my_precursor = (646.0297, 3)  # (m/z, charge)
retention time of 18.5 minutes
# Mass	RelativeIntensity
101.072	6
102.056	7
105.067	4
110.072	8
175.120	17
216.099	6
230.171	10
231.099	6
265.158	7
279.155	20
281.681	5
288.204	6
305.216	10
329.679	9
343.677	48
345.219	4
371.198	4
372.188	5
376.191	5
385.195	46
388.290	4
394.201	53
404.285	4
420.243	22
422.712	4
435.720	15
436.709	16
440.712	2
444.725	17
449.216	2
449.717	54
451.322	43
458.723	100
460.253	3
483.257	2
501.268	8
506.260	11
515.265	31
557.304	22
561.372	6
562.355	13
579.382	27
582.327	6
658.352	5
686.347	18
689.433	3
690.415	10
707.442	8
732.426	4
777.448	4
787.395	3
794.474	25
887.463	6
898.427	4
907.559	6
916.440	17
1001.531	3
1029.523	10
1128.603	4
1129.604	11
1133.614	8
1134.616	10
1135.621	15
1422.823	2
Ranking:
#1 [TMTpro]-DHETELLSQQK[TMTpro]: 0.99
Modified residues: a TMTpro tag on the N-terminus and a TMTpro tag on K11 | Monoisotopic mass: 1935.0559 Da | Explained intensity: 76% | Backbone bonds with an ion: 10 of 10 | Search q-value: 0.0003 | Measured neutral mass: 1935.067 Da
Assigned peaks:
458.723	b(5)^2
449.717	b(5)-18^2
394.201	b(4)^2
343.677	b(3)^2
385.195	b(4)-18^2
451.322	y(1)
515.265	b(6)^2
579.382	y(2)
794.474	y(4)
420.243	b(1)
557.304	b(2)
279.155	b(2)^2
686.347	b(3)
916.440	b(5)
562.355	y(2)-17
506.260	b(6)-18^2
305.216	intact tag
690.415	y(3)-17
1029.523	b(6)
110.072	immonium H
707.442	y(3)
102.056	immonium E
907.559	y(5)
216.099	int(SQ)
231.099	int(ET)
101.072	immonium Q
561.372	y(2)-18
281.681	y(2)-17^2
658.352	a(3)
777.448	y(4)-17
898.427	b(5)-18
1001.531	a(6)
689.433	y(3)-18
787.395	b(4)

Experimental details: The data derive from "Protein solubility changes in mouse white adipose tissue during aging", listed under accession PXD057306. The sample material stems from Mus musculus. Sample details: run type: fraction series; material: white adipose tissue; fraction: basic pH reverse phase fraction 19. Protein cleavage by trypsin. Which instrument and fragmentation? Q Exactive HF and HCD.